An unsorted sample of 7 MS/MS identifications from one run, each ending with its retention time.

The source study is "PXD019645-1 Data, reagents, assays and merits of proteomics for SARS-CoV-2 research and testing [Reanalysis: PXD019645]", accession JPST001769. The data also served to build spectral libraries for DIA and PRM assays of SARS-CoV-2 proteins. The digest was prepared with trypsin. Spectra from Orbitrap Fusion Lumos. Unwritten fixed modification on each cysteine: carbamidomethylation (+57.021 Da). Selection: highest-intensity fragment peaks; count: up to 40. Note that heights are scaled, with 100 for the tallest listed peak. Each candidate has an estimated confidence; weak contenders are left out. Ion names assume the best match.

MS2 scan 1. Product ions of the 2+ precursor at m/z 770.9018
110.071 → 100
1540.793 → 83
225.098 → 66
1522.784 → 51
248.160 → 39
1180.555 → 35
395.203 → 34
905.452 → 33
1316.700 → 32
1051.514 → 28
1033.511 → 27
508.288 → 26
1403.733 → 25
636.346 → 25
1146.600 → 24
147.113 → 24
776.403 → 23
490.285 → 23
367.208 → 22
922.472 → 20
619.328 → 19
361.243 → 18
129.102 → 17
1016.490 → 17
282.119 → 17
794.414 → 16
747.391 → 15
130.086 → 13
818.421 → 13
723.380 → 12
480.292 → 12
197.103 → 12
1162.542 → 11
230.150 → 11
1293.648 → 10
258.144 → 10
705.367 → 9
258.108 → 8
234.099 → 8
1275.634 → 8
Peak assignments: 147.11 y(1); 248.16 y(2); 361.24 y(3); 490.29 y(4); 619.33 y(5); 747.39 y(6); 818.42 y(7); 905.45 y(8); 1033.51 y(9); 1146.60 y(10); 1316.70 y(12); 1403.73 y(13); 225.10 b(2); 282.12 b(3); 395.20 b(4); 508.29 b(5); 636.35 b(6); 723.38 b(7); 794.41 b(8); 922.47 b(9); 1051.51 b(10); 1180.56 b(11); 1293.65 b(12); 129.10 y(1)-H2O; 130.09 y(1)-NH3; 230.15 y(2)-H2O; 1016.49 y(9)-NH3; 705.37 b(7)-H2O; 776.40 b(8)-H2O; 1162.54 b(11)-H2O; 1275.63 b(12)-H2O; 197.10 a(2); 367.21 a(4); 480.29 a(5); 1540.79 precursor; 258.11 QE internal; 258.14 SGL internal; 110.07 imm H
Best match: HSGLLQSAQEELTK
Conf.: confident
Could also be: -
Retention time: 8.3 min

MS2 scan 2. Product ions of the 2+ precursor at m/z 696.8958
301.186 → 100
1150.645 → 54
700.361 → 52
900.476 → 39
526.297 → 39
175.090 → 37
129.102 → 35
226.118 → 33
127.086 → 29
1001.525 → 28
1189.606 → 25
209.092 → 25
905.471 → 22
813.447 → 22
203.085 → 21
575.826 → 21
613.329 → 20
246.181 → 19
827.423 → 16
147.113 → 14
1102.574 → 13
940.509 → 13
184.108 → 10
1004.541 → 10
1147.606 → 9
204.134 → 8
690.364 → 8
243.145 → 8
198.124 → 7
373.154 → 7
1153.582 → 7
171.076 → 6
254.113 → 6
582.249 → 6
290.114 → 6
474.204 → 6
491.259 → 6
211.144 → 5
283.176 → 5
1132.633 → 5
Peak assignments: 147.11 y(1); 246.18 y(2); 690.36 y(6); 827.42 y(7); 940.51 y(8); 1150.65 y(10); 575.83 y(10)^2+; 243.15 b(2); 1147.61 b(10); 129.10 y(1)-H2O; 1132.63 y(10)-H2O; 226.12 b(2)-NH3
Best match: NKPILHTDLDVK
Conf.: confident
Could also be: -
Retention time: 6.0 min

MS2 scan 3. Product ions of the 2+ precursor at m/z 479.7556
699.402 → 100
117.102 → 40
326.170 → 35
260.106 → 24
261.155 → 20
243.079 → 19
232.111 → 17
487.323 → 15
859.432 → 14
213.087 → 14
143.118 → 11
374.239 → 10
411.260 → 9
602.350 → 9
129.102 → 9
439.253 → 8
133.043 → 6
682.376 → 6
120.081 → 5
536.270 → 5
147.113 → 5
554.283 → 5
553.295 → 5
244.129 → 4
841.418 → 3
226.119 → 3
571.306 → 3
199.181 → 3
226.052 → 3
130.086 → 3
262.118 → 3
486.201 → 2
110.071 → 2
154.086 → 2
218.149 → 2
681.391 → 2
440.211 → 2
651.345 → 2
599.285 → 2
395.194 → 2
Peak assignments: 147.11 y(1); 261.16 y(2); 374.24 y(3); 487.32 y(4); 602.35 y(5); 699.40 y(6); 859.43 y(7); 260.11 b(2); 129.10 y(1)-H2O; 130.09 y(1)-NH3; 244.13 y(2)-NH3; 681.39 y(6)-H2O; 682.38 y(6)-NH3; 841.42 y(7)-H2O; 232.11 a(2); 213.09 PD internal; 326.17 PDL internal; 439.25 PDLL internal; 486.20 CPDL internal; 553.30 PDLLN internal; 133.04 imm C(cam)
Best match: VCPDLLNK
Conf.: confident
Could also be: -
Retention time: 7.2 min

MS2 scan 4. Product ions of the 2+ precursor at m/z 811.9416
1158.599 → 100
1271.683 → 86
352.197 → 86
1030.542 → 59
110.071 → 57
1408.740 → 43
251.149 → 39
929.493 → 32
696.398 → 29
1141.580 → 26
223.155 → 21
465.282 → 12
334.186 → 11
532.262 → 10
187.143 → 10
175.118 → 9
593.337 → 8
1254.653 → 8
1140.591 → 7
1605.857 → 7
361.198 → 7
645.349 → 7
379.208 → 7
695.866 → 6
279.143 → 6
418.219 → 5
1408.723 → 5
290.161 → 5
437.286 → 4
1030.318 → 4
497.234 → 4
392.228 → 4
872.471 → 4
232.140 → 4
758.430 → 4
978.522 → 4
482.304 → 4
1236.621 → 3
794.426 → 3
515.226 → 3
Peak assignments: 175.12 y(1); 232.14 y(2); 418.22 y(3); 532.26 y(4); 645.35 y(5); 758.43 y(6); 872.47 y(7); 929.49 y(8); 1030.54 y(9); 1158.60 y(10); 1271.68 y(11); 1408.74 y(12); 352.20 b(3); 465.28 b(4); 593.34 b(5); 1140.59 y(10)-H2O; 1141.58 y(10)-NH3; 1254.65 y(11)-NH3; 695.87 y(12)-H2O^2+; 334.19 b(3)-H2O; 187.14 a(2); 437.29 a(4); 223.16 LH-CO internal; 251.15 LH internal; 379.21 HLQ internal; 110.07 imm H
Best match: TLHLQTGNLLNWGR
Conf.: confident
Could also be: -
Retention time: 11.6 min

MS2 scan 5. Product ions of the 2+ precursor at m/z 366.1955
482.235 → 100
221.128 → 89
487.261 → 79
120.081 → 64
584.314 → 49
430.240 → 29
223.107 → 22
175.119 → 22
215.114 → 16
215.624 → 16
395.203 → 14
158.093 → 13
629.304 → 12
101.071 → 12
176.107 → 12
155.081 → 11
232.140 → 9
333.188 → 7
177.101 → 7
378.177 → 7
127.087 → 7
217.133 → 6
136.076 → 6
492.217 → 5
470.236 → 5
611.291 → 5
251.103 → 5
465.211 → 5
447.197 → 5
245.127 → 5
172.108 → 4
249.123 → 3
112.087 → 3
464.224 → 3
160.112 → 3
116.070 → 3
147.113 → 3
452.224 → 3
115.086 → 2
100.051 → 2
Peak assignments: 175.12 y(1); 333.19 y(3); 430.24 y(4); 215.62 y(4)^2+; 487.26 y(5); 584.31 y(6); 245.13 b(2); 470.24 b(5); 158.09 y(1)-NH3; 452.22 b(5)-H2O; 217.13 a(2); 127.09 PG-CO internal; 155.08 PG internal; 112.09 imm R-NH3; 120.08 imm F
Best match: FPGPASR
Conf.: confident
Could also be: -
Retention time: 5.0 min

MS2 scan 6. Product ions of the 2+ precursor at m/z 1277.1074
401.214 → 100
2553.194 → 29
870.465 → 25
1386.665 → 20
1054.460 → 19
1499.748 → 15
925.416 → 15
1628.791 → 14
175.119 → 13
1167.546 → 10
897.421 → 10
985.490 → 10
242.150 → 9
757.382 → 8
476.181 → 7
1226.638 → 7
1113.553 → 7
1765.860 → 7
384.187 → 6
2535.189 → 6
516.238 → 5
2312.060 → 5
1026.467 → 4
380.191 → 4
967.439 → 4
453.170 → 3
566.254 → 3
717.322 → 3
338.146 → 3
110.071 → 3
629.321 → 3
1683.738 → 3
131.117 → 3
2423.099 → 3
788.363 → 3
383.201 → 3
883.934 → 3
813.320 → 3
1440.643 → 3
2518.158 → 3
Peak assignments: 175.12 y(1); 401.21 y(3); 516.24 y(4); 629.32 y(5); 757.38 y(6); 870.47 y(7); 985.49 y(8); 1113.55 y(9); 1226.64 y(10); 1386.67 y(11); 1499.75 y(12); 1628.79 y(13); 1765.86 y(14); 2312.06 y(19); 242.15 b(2); 717.32 b(6); 788.36 b(7); 925.42 b(8); 1054.46 b(9); 1167.55 b(10); 1440.64 b(12); 1683.74 b(14); 383.20 y(3)-H2O; 384.19 y(3)-NH3; 2423.10 y(20)-NH3; 897.42 a(8); 1026.47 a(9); 2553.19 precursor; 338.15 AHE internal; 380.19 HEI internal; 453.17 DAHE internal; 476.18 CSLD internal; 110.07 imm H
Best match: LQCSLDAHEICLQDIQLDPER
Conf.: confident
Could also be: -
Retention time: 12.6 min

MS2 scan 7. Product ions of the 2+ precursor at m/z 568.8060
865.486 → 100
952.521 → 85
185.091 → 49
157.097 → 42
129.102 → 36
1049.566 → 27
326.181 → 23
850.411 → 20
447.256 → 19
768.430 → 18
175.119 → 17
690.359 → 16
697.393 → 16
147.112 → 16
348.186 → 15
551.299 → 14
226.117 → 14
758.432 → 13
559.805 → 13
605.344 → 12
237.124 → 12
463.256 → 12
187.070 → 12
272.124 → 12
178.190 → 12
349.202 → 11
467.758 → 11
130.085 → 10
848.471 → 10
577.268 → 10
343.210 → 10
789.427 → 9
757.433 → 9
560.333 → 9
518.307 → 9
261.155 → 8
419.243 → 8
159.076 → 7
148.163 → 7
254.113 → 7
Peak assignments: 147.11 y(1); 261.16 y(2); 348.19 y(3); 447.26 y(4); 560.33 y(5); 697.39 y(6); 349.20 y(6)^2+; 768.43 y(7); 865.49 y(8); 952.52 y(9); 1049.57 y(10); 185.09 b(2); 272.12 b(3); 577.27 b(6); 690.36 b(7); 789.43 b(8); 129.10 y(1)-H2O; 130.09 y(1)-NH3; 848.47 y(8)-NH3; 467.76 y(9)-H2O^2+; 254.11 b(3)-H2O; 157.10 a(2); 559.81 precursor-H2O^2+; 518.31 PAHIV internal
Best match: SPSPAHIVSNK
Conf.: confident
Could also be: -
Retention time: 3.7 min